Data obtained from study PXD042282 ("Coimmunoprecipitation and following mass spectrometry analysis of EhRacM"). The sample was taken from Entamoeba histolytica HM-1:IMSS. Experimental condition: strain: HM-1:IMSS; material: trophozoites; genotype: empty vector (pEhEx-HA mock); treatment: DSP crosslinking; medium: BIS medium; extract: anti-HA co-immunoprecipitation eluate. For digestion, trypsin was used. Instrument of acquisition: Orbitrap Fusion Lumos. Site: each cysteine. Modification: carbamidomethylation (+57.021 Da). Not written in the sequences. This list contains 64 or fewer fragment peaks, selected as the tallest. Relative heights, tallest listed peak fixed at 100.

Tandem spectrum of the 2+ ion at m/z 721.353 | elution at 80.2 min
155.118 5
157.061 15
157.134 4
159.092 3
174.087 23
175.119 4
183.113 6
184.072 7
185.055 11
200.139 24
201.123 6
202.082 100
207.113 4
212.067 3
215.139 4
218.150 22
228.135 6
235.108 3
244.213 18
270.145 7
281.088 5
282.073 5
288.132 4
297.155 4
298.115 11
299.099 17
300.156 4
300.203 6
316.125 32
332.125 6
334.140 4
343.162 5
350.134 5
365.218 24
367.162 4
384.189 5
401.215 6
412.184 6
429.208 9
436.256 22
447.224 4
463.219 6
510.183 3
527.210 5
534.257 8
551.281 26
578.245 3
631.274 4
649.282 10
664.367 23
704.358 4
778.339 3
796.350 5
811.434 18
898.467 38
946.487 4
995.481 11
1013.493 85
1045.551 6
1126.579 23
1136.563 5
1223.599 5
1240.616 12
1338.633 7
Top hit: NSNIDSFIDAFAK
Confidence: 99%
Modifications: none
Molecular formula: C64H96N16O22
Source protein: RhoGAP domain containing protein (EHI_182930, C4LV70)
Location: 379-391
Neutral mass: 1440.691 Da
Ions assigned: a2 = 174.087 | b2-H2O = 184.072 | b2-NH3 = 185.055 | y2-H2O = 200.139 | y2-NH3 = 201.123 | b2 = 202.082 | SF-CO internal = 207.113 | y2 = 218.150 | NI internal = 228.135 | SF internal = 235.108 | a3 = 288.132 | b3-H2O = 298.115 | b3-NH3 = 299.099 | IDA internal = 300.156 | b3 = 316.125 | DSF-H2O internal = 332.125 | DAF internal = 334.140 | NID internal = 343.162 | DSF internal = 350.134 | y3 = 365.218 | a4 = 401.215 | b4-NH3 = 412.184 | b4 = 429.208 | y4 = 436.256 | FIDA internal = 447.224 | IDSF internal = 463.219 | b5-NH3 = 527.210 | y5-NH3 = 534.257 | y5 = 551.281 | b6 = 631.274 | y6 = 664.367 | b7 = 778.339 | y7 = 811.434 | y8 = 898.467 | y9-H2O = 995.481 | y9 = 1013.493 | y10 = 1126.579 | y11-NH3 = 1223.599 | y11 = 1240.616